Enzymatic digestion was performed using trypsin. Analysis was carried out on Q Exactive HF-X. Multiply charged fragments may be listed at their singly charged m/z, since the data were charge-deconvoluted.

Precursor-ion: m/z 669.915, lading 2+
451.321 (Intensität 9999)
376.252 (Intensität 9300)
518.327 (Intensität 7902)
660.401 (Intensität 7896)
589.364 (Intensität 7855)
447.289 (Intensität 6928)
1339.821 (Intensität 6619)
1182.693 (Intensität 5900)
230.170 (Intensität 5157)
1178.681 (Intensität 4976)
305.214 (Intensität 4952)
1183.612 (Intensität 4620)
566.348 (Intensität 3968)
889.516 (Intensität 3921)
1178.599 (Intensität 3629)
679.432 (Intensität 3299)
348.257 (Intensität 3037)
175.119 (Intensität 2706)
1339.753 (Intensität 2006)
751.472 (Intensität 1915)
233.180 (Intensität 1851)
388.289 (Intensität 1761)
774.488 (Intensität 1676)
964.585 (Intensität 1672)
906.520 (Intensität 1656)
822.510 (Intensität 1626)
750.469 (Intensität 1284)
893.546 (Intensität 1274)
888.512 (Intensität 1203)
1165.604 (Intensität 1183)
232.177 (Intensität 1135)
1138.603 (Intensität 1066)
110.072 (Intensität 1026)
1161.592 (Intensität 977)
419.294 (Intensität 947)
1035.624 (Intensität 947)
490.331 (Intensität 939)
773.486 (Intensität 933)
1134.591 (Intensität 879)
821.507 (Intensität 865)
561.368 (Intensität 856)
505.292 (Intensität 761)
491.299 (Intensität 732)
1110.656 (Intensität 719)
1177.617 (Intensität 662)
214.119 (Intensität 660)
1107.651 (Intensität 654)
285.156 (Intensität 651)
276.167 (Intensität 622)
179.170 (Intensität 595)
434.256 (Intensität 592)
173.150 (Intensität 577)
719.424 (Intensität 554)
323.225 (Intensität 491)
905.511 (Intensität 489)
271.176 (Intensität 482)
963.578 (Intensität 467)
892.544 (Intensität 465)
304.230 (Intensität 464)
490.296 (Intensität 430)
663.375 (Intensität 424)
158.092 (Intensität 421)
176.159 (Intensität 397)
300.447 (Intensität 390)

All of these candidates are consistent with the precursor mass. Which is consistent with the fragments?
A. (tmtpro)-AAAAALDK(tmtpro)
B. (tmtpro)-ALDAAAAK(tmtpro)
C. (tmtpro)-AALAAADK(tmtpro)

A ((tmtpro)-AAAAALDK(tmtpro)). b and y ions with a match: 14 for A, 4 for B and 8 for C.

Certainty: almost certain, 99%
Interpreted peaks: 214.12 = int(AAA), 285.16 = int(AAAA), 305.21 = intact tag, 348.26 = a1+, 376.25 = b1+, 419.29 = a2+, 447.29 = b2+, 451.32 = y1+, 490.33 = a3+, 518.33 = b3+, 561.37 = a4+, 566.35 = y2+, 589.36 = b4+, 660.40 = b5+, 679.43 = y3+, 750.47 = y4+, 773.49 = b6+, 821.51 = y5+, 888.51 = b7+, 892.54 = y6+, 963.58 = y7+